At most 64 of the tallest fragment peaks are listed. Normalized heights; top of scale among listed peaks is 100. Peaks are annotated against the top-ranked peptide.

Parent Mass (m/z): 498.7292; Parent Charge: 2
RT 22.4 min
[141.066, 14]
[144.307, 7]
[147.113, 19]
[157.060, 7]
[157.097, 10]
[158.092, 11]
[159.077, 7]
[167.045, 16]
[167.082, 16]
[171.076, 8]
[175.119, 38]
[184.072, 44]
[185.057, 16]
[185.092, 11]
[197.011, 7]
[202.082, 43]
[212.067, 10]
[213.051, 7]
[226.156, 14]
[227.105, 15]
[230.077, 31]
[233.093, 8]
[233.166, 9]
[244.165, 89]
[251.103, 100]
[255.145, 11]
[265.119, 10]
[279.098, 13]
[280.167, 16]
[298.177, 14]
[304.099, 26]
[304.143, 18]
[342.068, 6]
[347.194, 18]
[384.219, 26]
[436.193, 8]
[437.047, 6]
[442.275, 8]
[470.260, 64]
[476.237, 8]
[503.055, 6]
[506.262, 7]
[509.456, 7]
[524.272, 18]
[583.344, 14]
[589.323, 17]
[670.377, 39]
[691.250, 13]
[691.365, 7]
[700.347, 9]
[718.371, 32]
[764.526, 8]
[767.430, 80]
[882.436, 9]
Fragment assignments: 147.11 -> y1 +K, 347.19 -> y3 +AE, 476.24 -> y4 +E, 589.32 -> y5 +L, 718.37 -> y6 +E, 279.10 -> b2 +DY, 700.35 -> y6-H2O, 251.10 -> a2
Best match: DYELEAEK
How sure: 99%
Alternatives: none found
Chemical formula: C43H65N9O18; Mass error: -0.9 ppm; Bonds covered: 5 of 7; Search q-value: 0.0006; Protein: Periplakin (PPL, F1N2K8); Protein's organism: Bos taurus; Observed mass: 995.444 Da
Another precursor seems to contribute: NDPSLPEPK [z=2] - 230.08 -> b2, 244.17 -> y2, 470.26 -> y4, 583.34 -> y5, 670.38 -> y6, 767.43 -> y7

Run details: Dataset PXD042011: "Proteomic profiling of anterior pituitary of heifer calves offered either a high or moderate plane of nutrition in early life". Source organism: Bos taurus. Frozen pituitary tissue was bead-homogenised and the protein extracted, then digested with the PreOmics iST kit. Label-free LC-MS/MS used an M-Class UPLC coupled to a Q Exactive HF-X in random order. Proteins were quantified with MaxQuant. Experimental condition: material: anterior pituitary; treatment: high plane of nutrition; time: 21 weeks of age. Cleaved with trypsin. Fragmentation was done with HCD.